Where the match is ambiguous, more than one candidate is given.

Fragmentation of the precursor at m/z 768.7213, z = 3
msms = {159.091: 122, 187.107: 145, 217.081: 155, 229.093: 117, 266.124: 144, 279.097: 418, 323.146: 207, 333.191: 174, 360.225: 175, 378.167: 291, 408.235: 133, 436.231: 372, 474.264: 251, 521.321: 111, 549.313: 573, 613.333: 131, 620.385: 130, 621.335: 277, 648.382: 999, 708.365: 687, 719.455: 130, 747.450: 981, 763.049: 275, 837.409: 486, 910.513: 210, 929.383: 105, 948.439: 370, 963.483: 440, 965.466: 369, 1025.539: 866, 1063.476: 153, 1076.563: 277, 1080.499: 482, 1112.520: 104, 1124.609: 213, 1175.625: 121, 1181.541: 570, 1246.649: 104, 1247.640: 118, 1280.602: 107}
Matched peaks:
* 333.191 = y2
* 963.483 = y8
* 1076.563 = y9
* 1175.625 = y10
* 1246.649 = y11
* 229.093 = b4-NH3++
* 1112.520 = b10-NH3
* 763.049 = p-NH3+++
* 159.091 = Imm-W
Candidate peptides:
#1 QGC(+57.02)KNEEVLAVLGHELGHWK (high)
Chemical formula: C101H158N30O30S
Explained intensity: 14%
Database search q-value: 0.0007
Protein match: CAAX prenyl protease 1 homolog (ZMPSTE24, O75844)
Position in protein: 322-341
Precursor neutral mass: 2303.142 Da
Order not shown by the fragments: Q1-L9, G13-H18, W19-K20
Probably mixed in: GAHGIIVVYDVTDQESFNNVK, 3+, precursor 769.05. Ions: b3 266.124, b4 323.146, y3 360.225, b5 436.231, y4 474.264, b6 549.313, y5 621.335, b7 648.382, y6 708.365, b8 747.450, y7 837.409, b9 910.513, y8 965.466, b10 1025.539, y9 1080.499, b11 1124.609, y10 1181.541, y11 1280.602

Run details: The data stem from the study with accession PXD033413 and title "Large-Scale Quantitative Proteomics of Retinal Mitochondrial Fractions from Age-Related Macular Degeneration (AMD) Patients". The sample material stems from Homo sapiens. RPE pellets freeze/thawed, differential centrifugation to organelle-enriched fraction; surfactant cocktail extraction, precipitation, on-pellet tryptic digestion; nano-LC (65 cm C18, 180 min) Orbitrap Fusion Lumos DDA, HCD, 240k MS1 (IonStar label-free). Recorded for this sample: material: retinal pigment epithelium, organelle-enriched fraction; clinical group: early AMD (Minnesota Grading System stage 2). The digest was prepared with trypsin. Source instrument: Orbitrap Fusion Lumos.